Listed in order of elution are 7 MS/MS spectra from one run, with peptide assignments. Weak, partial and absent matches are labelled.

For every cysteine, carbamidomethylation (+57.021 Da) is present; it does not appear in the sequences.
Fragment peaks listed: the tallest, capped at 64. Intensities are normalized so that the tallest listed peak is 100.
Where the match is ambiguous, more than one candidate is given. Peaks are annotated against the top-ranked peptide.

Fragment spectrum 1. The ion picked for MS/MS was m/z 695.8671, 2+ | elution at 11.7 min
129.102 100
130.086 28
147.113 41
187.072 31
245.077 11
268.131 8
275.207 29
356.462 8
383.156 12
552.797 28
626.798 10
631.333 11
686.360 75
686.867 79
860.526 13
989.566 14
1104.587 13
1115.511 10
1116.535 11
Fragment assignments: 147.113 y1; 275.207 y2; 860.526 y7; 989.566 y8; 1104.587 y9; 552.797 y9 2+; 187.072 b2; 1115.511 b10; 129.102 y1-H2O; 130.086 y1-NH3; 268.131 b3-H2O; 383.156 b4-H2O; 686.360 prec-H2O 2+; 245.077 internal-DE; 686.867 prec-H2O 2+ isotope
Candidates:
1. EGVDEESKQIKK with an M+1 precursor (0.99)

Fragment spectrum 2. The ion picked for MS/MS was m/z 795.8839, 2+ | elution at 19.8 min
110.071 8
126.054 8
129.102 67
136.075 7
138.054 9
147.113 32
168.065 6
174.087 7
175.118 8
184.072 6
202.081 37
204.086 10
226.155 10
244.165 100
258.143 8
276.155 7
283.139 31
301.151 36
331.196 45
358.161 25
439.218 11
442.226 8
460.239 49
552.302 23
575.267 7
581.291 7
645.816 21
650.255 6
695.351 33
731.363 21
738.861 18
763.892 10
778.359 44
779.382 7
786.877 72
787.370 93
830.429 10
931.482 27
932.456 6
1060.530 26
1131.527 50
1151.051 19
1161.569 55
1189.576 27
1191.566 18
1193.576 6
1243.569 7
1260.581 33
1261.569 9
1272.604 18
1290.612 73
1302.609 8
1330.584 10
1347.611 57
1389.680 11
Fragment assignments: 147.113 y1; 244.165 y2; 331.196 y3; 460.239 y4; 575.267 y5; 731.363 y6; 830.429 y7; 931.482 y8; 1060.530 y9; 1161.569 y10; 581.291 y10 2+; 1290.612 y11; 645.816 y11 2+; 1389.680 y12; 695.351 y12 2+; 738.861 y13 2+; 202.081 b2; 301.151 b3; 1131.527 b10; 1260.581 b11; 1347.611 b12; 129.102 y1-H2O; 226.155 y2-H2O; 442.226 y4-H2O; 1272.604 y11-H2O; 184.072 b2-H2O; 283.139 b3-H2O; 1330.584 b12-NH3; 174.087 a2; 786.877 prec-H2O 2+; 787.370 prec-NH3 2+
Candidates:
1. NSVETETVRDESPK (0.99)

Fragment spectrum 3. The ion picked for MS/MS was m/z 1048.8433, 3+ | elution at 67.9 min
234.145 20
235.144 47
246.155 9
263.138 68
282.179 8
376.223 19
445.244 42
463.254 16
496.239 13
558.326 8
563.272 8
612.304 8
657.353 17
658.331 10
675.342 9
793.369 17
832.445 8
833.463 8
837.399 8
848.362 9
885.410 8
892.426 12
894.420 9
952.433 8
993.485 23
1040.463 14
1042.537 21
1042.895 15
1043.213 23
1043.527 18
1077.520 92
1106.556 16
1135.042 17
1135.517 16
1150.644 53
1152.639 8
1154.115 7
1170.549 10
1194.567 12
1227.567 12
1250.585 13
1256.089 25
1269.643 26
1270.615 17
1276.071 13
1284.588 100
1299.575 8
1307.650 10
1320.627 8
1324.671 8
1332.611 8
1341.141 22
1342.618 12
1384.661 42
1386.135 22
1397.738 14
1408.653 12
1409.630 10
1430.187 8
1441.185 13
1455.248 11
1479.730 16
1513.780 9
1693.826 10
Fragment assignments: 246.155 y2; 563.272 y5; 793.369 y7; 892.426 y8; 993.485 y9; 1106.556 y10; 1269.643 y11; 1397.738 y12; 1077.520 y18 2+; 1135.042 y19 2+; 1170.549 y20 2+; 1227.567 y21 2+; 1256.089 y22 2+; 1284.588 y23 2+; 1341.141 y24 2+; 1384.661 y25 2+; 1441.185 y26 2+; 263.138 b2; 376.223 b3; 463.254 b4; 1250.585 b12; 1276.071 y23-NH3 2+; 1332.611 y24-NH3 2+; 445.244 b4-H2O; 558.326 b5-H2O; 235.144 a2
Candidates:
1. VYLSIGGNADPYEETHKYLTVTETSEAR with an M+1 precursor (0.99)

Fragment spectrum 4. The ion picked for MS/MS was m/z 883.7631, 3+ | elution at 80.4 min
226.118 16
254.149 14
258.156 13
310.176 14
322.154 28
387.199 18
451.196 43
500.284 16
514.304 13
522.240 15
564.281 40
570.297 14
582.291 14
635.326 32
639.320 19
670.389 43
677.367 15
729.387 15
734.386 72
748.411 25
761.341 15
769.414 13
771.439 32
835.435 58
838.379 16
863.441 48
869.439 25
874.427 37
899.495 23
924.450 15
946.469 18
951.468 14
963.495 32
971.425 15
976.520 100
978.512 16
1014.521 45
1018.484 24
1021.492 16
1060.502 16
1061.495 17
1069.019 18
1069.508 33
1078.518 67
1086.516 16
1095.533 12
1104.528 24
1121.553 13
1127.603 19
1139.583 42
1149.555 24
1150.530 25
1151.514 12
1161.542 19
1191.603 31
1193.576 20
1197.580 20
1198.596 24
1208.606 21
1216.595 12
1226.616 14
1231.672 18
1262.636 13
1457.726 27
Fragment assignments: 322.154 y2; 451.196 y3; 564.281 y4; 677.367 y5; 734.386 y6; 835.435 y7; 963.495 y8; 1078.518 y9; 1191.603 y10; 1262.636 y11; 522.240 b6; 635.326 b7; 748.411 b8; 863.441 b9; 976.520 b10; 1139.583 b11; 570.297 b11 2+; 1226.616 b12; 258.156 y2-CH4SO; 387.199 y3-CH4SO; 500.284 y4-CH4SO; 670.389 y6-CH4SO; 771.439 y7-CH4SO; 899.495 y8-CH4SO; 946.469 y8-NH3; 1014.521 y9-CH4SO; 1060.502 y9-H2O; 1061.495 y9-NH3; 1127.603 y10-CH4SO; 1208.606 b12-H2O
Candidates:
1. AAANGHIIDIYSCALDQTGLLEM[Oxidation]R with an M+1 precursor (0.99)

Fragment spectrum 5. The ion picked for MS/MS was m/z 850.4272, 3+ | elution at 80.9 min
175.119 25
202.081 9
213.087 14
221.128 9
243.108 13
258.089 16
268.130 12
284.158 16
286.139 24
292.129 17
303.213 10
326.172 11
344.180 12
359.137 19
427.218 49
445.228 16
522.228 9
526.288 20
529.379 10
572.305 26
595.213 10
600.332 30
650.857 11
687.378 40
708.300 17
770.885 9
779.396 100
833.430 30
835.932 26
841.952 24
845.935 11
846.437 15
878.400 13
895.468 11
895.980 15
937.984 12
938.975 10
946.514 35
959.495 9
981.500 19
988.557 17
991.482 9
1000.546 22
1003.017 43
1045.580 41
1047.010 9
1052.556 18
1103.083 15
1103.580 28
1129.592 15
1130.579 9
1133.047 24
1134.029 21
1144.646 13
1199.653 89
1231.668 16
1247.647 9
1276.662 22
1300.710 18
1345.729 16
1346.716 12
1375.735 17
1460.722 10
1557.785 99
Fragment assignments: 175.119 y1; 303.213 y2; 529.379 y4; 988.557 y8; 1199.653 y10; 600.332 y10 2+; 1300.710 y11; 650.857 y11 2+; 1460.722 y12; 1557.785 y13; 779.396 y13 2+; 835.932 y14 2+; 937.984 y16 2+; 981.500 y17 2+; 1047.010 y18 2+; 1133.047 y20 2+; 878.400 b9; 991.482 b10; 770.885 y13-NH3 2+; 286.139 internal-IGD; 292.129 internal-SGF; 359.137 internal-PCT
Candidates:
1. VAIGDMSGFLPCTPNGCIELIKR with an M+1 precursor (0.99)

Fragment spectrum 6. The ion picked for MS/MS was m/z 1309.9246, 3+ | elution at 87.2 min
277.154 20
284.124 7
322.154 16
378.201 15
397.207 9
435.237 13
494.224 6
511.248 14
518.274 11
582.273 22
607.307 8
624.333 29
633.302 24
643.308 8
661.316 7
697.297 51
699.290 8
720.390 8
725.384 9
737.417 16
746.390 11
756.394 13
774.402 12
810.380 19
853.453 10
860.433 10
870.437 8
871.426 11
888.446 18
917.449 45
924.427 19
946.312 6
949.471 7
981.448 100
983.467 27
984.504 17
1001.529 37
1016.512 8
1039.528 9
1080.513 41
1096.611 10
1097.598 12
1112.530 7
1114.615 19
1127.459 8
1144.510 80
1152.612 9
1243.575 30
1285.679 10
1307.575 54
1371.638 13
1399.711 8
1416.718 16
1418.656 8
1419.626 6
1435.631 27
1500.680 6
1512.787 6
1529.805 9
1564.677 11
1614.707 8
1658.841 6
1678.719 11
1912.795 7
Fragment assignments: 582.273 y4; 697.297 y5; 810.380 y6; 924.427 y7; 981.448 y8; 1144.510 y9; 1307.575 y10; 1435.631 y11; 1564.677 y12; 1678.719 y13; 1912.795 y15; 277.154 b2; 378.201 b3; 661.316 b6; 774.402 b7; 888.446 b8; 1001.529 b9; 1114.615 b10; 1285.679 b12; 1416.718 b13; 1529.805 b14; 1658.841 b15; 643.308 b6-H2O; 756.394 b7-H2O; 870.437 b8-H2O; 871.426 b8-NH3; 984.504 b9-NH3; 1096.611 b10-H2O; 1512.787 b14-NH3; 284.124 internal-PEG; 397.207 internal-PEGL; 511.248 internal-PEGLN; 624.333 internal-PEGLNI
Candidates:
1. IYTPEGLNILGNMIEGNADSM[Oxidation]NEQYYGNIDMLM[Dioxidation]R (0.50)
2. IYTPEGLNILGNMIEGNADSM[Oxidation]NEQYYGNIDM[Dioxidation]LMR (0.40)

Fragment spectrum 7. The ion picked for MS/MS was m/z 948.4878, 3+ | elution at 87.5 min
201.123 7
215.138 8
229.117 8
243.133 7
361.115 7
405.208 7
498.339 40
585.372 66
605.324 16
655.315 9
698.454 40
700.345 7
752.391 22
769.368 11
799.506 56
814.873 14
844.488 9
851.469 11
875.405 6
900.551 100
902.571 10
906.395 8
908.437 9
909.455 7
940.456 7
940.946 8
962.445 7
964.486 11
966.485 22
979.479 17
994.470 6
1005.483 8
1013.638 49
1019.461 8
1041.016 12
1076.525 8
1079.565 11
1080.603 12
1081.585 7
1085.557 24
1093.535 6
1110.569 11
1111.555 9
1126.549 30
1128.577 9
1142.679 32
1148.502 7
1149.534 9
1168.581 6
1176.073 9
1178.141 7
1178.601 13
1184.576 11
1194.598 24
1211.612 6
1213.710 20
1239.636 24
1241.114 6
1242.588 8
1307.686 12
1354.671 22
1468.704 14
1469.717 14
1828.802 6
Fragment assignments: 498.339 y4; 585.372 y5; 698.454 y6; 799.506 y7; 900.551 y8; 1013.638 y9; 1142.679 y10; 1213.710 y11; 700.345 b7; 908.437 b9; 979.479 b10; 1126.549 b11; 1239.636 b12; 1354.671 b13; 1468.704 b14; 814.873 b15 2+; 1828.802 b17; 906.395 b17-NH3 2+; 962.445 b18-H2O 2+; 201.123 internal-LS; 215.138 internal-LT; 229.117 internal-LD; 243.133 internal-EL; 361.115 internal-CAE; 1469.717 b14 isotope
Candidates:
1. ASADELLAHAFLDNCAELTTLSPLIR with an M+2 precursor (0.99)

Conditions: The sample originates from Nasonia vitripennis. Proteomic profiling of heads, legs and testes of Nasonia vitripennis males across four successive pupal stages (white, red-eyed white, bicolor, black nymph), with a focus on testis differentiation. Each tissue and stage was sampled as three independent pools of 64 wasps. The protease here was trypsin. Mass spectrometer: Q Exactive HF.